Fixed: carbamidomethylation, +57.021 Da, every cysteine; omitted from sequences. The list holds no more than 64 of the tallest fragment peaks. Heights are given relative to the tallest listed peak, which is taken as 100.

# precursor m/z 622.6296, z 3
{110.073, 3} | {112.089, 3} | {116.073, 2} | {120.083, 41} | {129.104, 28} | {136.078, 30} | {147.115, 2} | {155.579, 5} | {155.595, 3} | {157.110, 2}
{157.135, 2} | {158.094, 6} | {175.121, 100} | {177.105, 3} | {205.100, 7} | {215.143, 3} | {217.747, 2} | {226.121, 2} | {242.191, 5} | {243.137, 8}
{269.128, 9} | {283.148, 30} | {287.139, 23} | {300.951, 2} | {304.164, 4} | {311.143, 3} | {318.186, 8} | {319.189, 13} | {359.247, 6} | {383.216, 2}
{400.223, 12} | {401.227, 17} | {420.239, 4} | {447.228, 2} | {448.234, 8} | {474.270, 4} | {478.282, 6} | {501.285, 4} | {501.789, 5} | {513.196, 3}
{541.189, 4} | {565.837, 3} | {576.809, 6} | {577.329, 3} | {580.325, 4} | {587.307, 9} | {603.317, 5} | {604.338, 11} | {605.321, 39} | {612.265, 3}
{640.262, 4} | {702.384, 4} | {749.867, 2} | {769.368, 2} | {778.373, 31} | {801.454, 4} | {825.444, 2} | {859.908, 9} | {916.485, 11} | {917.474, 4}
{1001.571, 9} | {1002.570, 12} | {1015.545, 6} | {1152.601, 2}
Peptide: FYGGCEHVDVVEDIAR (very strong)
Calculated mass: 1864.8414 Da; Bonds covered: 12 of 15; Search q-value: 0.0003; Observed mass: 1864.867 Da
What each peak is:
{110.073, 3} = imm. H | {112.089, 3} = imm. R-NH3 | {116.073, 2} = ? | {120.083, 41} = imm. F | {129.104, 28} = ? | {136.078, 30} = imm. Y | {147.115, 2} = ? | {155.579, 5} = ? | {155.595, 3} = ? | {157.110, 2} = y1-H2O
{157.135, 2} = ? | {158.094, 6} = y1-NH3 | {175.121, 100} = y1 | {177.105, 3} = ? | {205.100, 7} = ? | {215.143, 3} = ? | {217.747, 2} = ? | {226.121, 2} = ? | {242.191, 5} = ? | {243.137, 8} = ?
{269.128, 9} = ? | {283.148, 30} = a2 | {287.139, 23} = ? | {300.951, 2} = ? | {304.164, 4} = ? | {311.143, 3} = b2 | {318.186, 8} = ? | {319.189, 13} = ? | {359.247, 6} = y3 | {383.216, 2} = ?
{400.223, 12} = ? | {401.227, 17} = y7²⁺ | {420.239, 4} = ? | {447.228, 2} = ? | {448.234, 8} = ? | {474.270, 4} = y4 | {478.282, 6} = ? | {501.285, 4} = ? | {501.789, 5} = ? | {513.196, 3} = ?
{541.189, 4} = ? | {565.837, 3} = ? | {576.809, 6} = y10²⁺ | {577.329, 3} = ? | {580.325, 4} = ? | {587.307, 9} = ? | {603.317, 5} = y5 | {604.338, 11} = ? | {605.321, 39} = ? | {612.265, 3} = ?
{640.262, 4} = ? | {702.384, 4} = y6 | {749.867, 2} = y13²⁺ | {769.368, 2} = y14-H2O²⁺ | {778.373, 31} = y14²⁺ | {801.454, 4} = y7 | {825.444, 2} = ? | {859.908, 9} = y15²⁺ | {916.485, 11} = y8 | {917.474, 4} = ?
{1001.571, 9} = ? | {1002.570, 12} = ? | {1015.545, 6} = y9 | {1152.601, 2} = y10

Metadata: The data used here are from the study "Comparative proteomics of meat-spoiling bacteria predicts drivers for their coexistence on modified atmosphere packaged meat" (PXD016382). Sample conditions: material: bacterial cells; medium: meat simulation medium; time: exponential growth phase. Cleavage enzyme: trypsin. Run on Q Exactive HF-X, fragmented with HCD.